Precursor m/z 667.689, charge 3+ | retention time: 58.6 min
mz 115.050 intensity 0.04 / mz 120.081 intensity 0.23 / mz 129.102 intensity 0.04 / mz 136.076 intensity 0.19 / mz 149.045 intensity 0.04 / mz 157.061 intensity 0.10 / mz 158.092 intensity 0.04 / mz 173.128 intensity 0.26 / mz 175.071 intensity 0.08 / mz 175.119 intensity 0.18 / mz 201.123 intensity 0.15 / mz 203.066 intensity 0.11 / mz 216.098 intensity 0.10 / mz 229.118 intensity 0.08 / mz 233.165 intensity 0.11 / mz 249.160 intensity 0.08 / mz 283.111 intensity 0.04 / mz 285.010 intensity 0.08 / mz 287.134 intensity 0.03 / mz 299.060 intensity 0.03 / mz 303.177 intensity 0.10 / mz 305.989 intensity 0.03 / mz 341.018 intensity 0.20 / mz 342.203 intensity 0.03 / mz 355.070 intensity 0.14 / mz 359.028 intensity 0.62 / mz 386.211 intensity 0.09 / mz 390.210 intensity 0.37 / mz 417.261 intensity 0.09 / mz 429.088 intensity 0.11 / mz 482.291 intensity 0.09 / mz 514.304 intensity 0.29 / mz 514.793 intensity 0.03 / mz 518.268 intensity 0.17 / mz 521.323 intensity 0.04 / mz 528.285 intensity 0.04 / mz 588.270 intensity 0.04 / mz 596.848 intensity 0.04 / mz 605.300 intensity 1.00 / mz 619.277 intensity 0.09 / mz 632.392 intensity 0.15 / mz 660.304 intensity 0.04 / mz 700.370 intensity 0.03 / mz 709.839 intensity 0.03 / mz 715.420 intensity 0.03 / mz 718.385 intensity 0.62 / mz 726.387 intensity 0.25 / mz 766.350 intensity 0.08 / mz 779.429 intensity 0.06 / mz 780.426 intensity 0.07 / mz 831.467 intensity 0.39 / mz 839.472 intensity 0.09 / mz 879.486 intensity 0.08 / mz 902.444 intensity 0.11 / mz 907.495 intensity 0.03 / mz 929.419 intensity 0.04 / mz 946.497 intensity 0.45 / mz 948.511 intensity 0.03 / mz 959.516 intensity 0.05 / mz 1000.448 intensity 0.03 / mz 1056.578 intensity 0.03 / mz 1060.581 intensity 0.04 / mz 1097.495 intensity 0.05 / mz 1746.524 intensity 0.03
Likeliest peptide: FLRSKM[+15.9949]YLDLLSQSQR - 99%
Mods: oxidation on M6; Molecular formula: C88H145N25O26S; Calculated monoisotopic mass: 2000.0513 Da; Bonds covered: 11 of 15; Protein match: Regulator of G-protein signaling 8 (RGS8, P57771); Organism: Homo sapiens
Peak assignments:
y1 175.119
y2 303.177
y3 390.210
y4 518.268
y5 605.300
y6 718.385
y7 831.467
y8 946.497
b3 417.261
b5 632.392
b6 779.429
b8²⁺ 528.285
y1-NH3 158.092
y5-NH3 588.270
y6-H2O 700.370
a2 233.165
int. LS-CO 173.128
int. LS 201.123
int. SQ 216.098
int. LD 229.118
int. LDL 342.203
F immonium 120.081
Y immonium 136.076

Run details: Biological source: Homo sapiens. The digesting enzyme was trypsin. MS/MS fragmentation: HCD.